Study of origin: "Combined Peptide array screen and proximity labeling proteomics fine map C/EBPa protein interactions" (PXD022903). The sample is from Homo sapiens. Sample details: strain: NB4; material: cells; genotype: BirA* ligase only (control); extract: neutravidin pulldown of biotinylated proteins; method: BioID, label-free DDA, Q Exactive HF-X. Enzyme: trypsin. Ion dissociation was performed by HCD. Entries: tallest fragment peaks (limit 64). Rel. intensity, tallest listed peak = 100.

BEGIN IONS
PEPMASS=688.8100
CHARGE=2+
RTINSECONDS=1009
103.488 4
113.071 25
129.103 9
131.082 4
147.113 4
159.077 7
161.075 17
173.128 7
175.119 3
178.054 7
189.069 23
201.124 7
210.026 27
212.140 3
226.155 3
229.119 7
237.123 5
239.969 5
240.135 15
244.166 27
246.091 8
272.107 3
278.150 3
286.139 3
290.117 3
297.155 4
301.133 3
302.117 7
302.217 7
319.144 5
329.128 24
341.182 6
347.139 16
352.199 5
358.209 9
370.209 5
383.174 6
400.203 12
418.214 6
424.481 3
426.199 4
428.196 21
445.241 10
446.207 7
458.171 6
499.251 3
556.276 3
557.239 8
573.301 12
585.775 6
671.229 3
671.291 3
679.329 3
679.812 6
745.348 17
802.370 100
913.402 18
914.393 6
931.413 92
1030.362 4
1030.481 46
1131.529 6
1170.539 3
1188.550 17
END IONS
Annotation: 147.113 = y1 | 244.166 = y2 | 358.209 = y3 | 445.241 = y4 | 573.301 = y5 | 745.348 = y7 | 802.370 = y8 | 931.413 = y9 | 1030.481 = y10 | 1131.529 = y11 | 1188.550 = y12 | 189.069 = b2 | 246.091 = b3 | 347.139 = b4 | 446.207 = b5 | 129.103 = y1-H2O | 226.155 = y2-H2O | 341.182 = y3-NH3 | 556.276 = y5-NH3 | 913.402 = y9-H2O | 914.393 = y9-NH3 | 1170.539 = y12-H2O | 585.775 = y12-H2O²⁺ | 329.128 = b4-H2O | 428.196 = b5-H2O | 557.239 = b6-H2O | 161.075 = a2 | 319.144 = a4 | 418.214 = a5 | 131.082 = int. GT-CO | 159.077 = int. GT | 173.128 = int. TV-CO | 201.124 = int. TV | 229.119 = int. VE | 272.107 = int. MGT-H2O | 286.139 = int. VEG | 290.117 = int. MGT
Proposed peptide: GMGTVEGGDQSNPK
Certainty: high
Alternatives: none in contention
Formula: C54H89N17O23S | Theoretical neutral mass: 1375.6038 Da | Precursor error: +1.2 ppm | Backbone bonds with an ion: 11 of 13 | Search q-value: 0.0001 | Protein match: Treacle protein (TCOF1, Q13428) | Protein positions: 1424-1437 | Measured neutral mass: 1375.605 Da | Order not shown by the fragments: G1-M2, G8-D9